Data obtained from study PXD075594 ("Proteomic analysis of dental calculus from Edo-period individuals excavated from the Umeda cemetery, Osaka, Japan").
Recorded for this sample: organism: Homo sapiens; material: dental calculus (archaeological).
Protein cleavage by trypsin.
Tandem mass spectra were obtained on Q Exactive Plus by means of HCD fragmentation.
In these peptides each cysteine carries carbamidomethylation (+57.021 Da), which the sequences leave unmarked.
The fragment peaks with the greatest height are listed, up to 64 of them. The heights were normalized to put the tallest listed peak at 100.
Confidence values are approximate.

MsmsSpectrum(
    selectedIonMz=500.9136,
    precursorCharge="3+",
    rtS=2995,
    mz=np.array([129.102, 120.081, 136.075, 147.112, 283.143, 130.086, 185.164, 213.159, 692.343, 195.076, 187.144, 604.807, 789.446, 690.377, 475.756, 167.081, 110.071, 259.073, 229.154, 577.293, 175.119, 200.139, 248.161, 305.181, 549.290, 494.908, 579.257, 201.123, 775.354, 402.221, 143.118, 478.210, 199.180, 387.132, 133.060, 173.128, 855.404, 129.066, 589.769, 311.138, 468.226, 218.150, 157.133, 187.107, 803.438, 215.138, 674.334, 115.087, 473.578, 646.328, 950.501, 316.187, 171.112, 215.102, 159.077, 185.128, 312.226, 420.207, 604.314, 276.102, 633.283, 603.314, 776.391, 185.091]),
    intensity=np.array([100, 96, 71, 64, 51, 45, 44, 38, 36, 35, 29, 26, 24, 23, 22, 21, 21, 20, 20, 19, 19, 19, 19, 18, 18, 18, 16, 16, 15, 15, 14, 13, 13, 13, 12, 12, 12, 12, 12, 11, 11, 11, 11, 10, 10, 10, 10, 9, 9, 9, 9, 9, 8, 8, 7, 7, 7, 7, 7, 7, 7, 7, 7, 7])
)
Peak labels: 120.081 (imm(F)), 129.102 (y1-H2O), 130.086 (y1-NH3), 147.112 (y1), 200.139 (y2-H2O), 201.123 (y2-NH3), 218.150 (y2), 259.073 (b2-NH3), 276.102 (b2), 305.181 (y3), 387.132 (b3-NH3), 402.221 (y8++), 420.207 (y4), 475.756 (y9++), 494.908 (precursor-H2O+++), 549.290 (y10++), 589.769 (b10-H2O++), 604.314 (y11-H2O++), 604.807 (y11-NH3++), 633.283 (b11-H2O++), 803.438 (y8), 950.501 (y9)
Peptide matches:
#1 QM[+15.9949]QFFGARVN[+0.9840]SAK (almost certain)
Modifications: oxidation on M2 and deamidation on N10 | Monoisotopic mass: 1499.7191 Da | Cleavages seen: 8 of 12 | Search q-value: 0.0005